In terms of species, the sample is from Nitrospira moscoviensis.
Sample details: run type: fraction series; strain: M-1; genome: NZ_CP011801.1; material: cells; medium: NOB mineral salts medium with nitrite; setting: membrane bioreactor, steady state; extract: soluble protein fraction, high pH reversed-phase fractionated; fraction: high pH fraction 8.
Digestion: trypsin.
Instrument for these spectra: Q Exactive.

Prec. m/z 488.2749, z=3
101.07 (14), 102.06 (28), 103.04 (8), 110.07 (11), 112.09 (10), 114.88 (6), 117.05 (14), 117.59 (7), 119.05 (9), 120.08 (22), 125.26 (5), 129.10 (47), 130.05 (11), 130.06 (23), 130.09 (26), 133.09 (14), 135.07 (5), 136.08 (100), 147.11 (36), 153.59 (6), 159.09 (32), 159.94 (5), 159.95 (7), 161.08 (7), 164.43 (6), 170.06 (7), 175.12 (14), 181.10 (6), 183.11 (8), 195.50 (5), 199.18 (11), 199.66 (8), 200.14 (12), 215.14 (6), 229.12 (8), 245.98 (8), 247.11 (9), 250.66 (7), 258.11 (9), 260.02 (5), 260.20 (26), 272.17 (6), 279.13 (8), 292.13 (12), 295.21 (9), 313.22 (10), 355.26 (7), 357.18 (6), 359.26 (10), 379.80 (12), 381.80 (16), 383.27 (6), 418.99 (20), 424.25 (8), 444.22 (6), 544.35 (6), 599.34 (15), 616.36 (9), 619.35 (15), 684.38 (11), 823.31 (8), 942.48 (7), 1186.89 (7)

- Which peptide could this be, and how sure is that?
  AKLIEEYQEVLK
Assignment confidence: 0.99

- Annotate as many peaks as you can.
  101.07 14 imm(Q)
102.06 28 imm(E)
103.04 8 none
110.07 11 none
112.09 10 none
114.88 6 none
117.05 14 none
117.59 7 none
119.05 9 none
120.08 22 none
125.26 5 none
129.10 47 y1-H2O
130.05 11 none
130.06 23 none
130.09 26 y1-NH3
133.09 14 none
135.07 5 none
136.08 100 imm(Y)
147.11 36 y1
153.59 6 none
159.09 32 none
159.94 5 none
159.95 7 none
161.08 7 none
164.43 6 none
170.06 7 none
175.12 14 none
181.10 6 none
183.11 8 b2-NH3
195.50 5 none
199.18 11 none
199.66 8 none
200.14 12 b2
215.14 6 none
229.12 8 none
245.98 8 none
247.11 9 none
250.66 7 none
258.11 9 none
260.02 5 none
260.20 26 y2
272.17 6 none
279.13 8 none
292.13 12 none
295.21 9 b3-H2O
313.22 10 b3
355.26 7 none
357.18 6 int QEV
359.26 10 y3
379.80 12 none
381.80 16 none
383.27 6 none
418.99 20 none
424.25 8 none
444.22 6 none
544.35 6 none
599.34 15 y5-NH3
616.36 9 y5
619.35 15 none
684.38 11 b6
823.31 8 none
942.48 7 none
1186.89 7 none

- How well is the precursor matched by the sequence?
  That is an error of -3.4 ppm, since the calculated m/z is 488.2766.

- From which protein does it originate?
  DNA gyrase subunit A (gyrA, A0A0K2G694), residues 438 to 449.

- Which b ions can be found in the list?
  b2, b3 and b6.